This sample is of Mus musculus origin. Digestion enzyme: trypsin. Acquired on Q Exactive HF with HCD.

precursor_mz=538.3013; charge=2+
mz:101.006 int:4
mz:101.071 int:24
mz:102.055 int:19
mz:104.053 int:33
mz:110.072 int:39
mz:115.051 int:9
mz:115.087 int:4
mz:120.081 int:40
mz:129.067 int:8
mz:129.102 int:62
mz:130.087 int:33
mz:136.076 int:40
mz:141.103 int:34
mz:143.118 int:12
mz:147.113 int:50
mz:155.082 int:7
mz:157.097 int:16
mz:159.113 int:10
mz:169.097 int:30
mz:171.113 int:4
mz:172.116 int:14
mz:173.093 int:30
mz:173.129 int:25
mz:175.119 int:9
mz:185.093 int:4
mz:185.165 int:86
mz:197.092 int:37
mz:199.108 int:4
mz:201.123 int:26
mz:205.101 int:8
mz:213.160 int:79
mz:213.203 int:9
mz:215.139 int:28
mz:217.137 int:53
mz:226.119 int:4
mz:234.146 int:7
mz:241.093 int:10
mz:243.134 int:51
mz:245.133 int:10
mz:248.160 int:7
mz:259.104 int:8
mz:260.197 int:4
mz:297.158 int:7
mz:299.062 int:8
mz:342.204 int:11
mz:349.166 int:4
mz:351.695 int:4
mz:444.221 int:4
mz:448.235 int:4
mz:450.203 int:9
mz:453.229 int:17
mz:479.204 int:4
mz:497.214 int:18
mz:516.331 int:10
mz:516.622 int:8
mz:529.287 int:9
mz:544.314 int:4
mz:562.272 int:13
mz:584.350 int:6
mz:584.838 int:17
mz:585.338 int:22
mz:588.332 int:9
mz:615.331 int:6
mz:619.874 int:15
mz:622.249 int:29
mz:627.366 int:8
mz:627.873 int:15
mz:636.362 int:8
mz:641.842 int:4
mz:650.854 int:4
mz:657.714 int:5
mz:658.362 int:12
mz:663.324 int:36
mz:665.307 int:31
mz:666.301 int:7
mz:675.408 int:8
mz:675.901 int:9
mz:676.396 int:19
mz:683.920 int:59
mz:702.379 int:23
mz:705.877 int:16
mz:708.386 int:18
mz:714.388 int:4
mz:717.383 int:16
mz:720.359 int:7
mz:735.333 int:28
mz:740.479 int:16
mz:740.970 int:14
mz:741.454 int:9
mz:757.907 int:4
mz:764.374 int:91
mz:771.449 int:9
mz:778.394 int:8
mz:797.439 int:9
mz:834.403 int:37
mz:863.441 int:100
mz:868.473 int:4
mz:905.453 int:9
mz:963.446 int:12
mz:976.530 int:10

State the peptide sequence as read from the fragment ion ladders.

Given a precursor m/z of 538.3013 and a charge of 2+, the neutral mass equals 1074.588 Da.

y series | from C-terminus | start H2O + H+ (19.018):
y1 175.119: +156.101 = R
y3 349.166: +174.047 = tentatively A + C, or S + S, order unknown
y4 448.235: +99.069 = V
y5 562.272: +114.037 = N
y6 663.324: +101.052 = T
y7 764.374: +101.050 = T
y8 863.441: +99.067 = V
y9 976.530: +113.089 = L/I
Whole peptide (MH+) minus the last y ion: 99.07 = V

Combined: VLVTTNV[174.047]R. These steps give only the mass of each gap. Leu and Ile weigh the same, so both are written L.

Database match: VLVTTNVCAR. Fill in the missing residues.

174.047 = CA (calculated 174.046)
Calculated mass 1074.586 Da; observed 1074.588 Da.

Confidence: 0.99
Identified fragments: [(863.441, "y8"), (764.374, "y7"), (185.165, "a2"), (213.160, "b2"), (663.324, "y6"), (562.272, "y5"), (976.530, "y9"), (175.119, "y1"), (448.235, "y4"), (349.166, "y3")]